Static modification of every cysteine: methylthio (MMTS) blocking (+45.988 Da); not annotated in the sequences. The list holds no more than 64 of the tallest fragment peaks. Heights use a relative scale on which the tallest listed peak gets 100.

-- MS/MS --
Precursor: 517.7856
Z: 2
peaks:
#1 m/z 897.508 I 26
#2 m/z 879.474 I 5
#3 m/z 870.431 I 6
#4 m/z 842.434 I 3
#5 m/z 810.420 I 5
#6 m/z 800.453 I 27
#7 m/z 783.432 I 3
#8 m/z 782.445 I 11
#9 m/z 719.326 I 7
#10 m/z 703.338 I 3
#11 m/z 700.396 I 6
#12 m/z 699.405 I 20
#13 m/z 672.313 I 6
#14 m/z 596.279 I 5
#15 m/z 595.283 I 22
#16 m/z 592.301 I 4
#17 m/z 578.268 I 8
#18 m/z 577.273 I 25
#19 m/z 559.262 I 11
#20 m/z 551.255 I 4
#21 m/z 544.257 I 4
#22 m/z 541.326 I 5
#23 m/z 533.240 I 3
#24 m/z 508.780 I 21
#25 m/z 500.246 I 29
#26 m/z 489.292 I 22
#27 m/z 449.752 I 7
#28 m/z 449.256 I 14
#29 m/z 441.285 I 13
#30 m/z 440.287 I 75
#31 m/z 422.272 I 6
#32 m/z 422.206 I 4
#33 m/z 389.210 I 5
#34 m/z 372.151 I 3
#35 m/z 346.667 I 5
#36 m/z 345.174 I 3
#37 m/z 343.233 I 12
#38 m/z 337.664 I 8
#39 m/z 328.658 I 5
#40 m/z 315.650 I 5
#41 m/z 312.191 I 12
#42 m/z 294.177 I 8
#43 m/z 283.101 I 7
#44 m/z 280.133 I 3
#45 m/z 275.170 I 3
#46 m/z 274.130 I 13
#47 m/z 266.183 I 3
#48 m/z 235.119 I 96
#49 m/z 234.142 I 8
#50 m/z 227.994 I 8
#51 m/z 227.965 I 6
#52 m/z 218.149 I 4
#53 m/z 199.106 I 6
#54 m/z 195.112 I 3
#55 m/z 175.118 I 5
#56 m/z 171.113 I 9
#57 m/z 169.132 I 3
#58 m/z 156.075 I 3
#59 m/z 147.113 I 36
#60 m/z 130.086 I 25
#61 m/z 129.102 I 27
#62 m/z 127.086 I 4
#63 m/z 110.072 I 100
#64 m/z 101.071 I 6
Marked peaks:
110.072: Imm-H
129.102: y1-H2O
130.086: y1-NH3
147.113: y1
171.113: int PT-CO
195.112: int PP
199.106: int PT
235.119: b2
337.664: b7-H2O(2+)
343.233: y3
440.287: y4
449.256: y9(2+)
508.780: p-H2O(2+)
577.273: b6-H2O
595.283: b6
699.405: y7
782.445: y8-H2O
783.432: y8-NH3
800.453: y8
897.508: y9
Peptide candidates:
  HPTGTTPPVK, 99%
Mods: none
Bonds covered: 6 of 9
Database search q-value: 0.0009
Precursor neutral mass: 1033.557 Da

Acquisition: The biological source of the sample is Homo sapiens. The sample: strain: HEK293T; material: whole-cell lysate; extract: none (whole-cell digest); pool: Control-PEROXO and HA-PEROXO cells combined, high pH fractionated. The enzyme used for digestion was trypsin. Spectra were acquired on Q Exactive HF-X.